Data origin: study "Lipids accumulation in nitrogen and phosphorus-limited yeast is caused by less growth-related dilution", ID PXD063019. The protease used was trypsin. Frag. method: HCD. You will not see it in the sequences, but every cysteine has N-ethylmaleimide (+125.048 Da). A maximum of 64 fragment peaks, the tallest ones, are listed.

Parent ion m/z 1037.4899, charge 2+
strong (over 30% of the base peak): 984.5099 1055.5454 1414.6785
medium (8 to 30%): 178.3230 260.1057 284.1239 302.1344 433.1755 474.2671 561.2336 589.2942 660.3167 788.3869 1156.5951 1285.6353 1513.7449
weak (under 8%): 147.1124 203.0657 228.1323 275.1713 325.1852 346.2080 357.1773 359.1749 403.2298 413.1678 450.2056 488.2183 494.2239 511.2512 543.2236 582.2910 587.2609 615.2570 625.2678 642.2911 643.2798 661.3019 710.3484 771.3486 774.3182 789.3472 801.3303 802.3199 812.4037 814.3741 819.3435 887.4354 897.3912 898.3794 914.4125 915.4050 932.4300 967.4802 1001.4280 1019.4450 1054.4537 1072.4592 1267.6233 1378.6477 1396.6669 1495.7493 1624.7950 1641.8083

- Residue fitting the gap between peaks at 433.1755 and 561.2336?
  The spacing comes out at 128.0581. That corresponds to glutamine (Q), residue mass 128.0586.

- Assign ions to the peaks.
  147.1124 -> y1, 203.0657 -> b2, 228.1323 -> int QV, 260.1057 -> int MQ, 275.1713 -> y2, 284.1239 -> b3-H2O, 302.1344 -> b3, 325.1852 -> int PVQ, 346.2080 -> y3, 357.1773 -> int QVE, 359.1749 -> int VMQ, 403.2298 -> y4, 433.1755 -> b4, 474.2671 -> y5, 488.2183 -> int MQVE, 511.2512 -> int PVQAD, 543.2236 -> b5-H2O, 561.2336 -> b5, 582.2910 -> int PVQADA, 589.2942 -> y6, 642.2911 -> b6-H2O, 643.2798 -> b6-NH3, 788.3869 -> y8, 789.3472 -> b7, 812.4037 -> y16-H2O(2+), 967.4802 -> y10-NH3, 984.5099 -> y10, 1001.4280 -> b9-H2O, 1055.5454 -> y11, 1072.4592 -> b10-H2O, 1156.5951 -> y12, 1267.6233 -> y13-H2O, 1285.6353 -> y13, 1495.7493 -> y15-H2O, 1513.7449 -> y15, 1641.8083 -> y16

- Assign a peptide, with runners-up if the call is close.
  DSVMQVEETAPVQADAGAQK - very high

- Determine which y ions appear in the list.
  y1, y2, y3, y4, y5, y6, y8, y10, y11, y12, y13, y15 and y16.

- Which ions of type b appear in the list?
  b2, b3, b4, b5 and b7.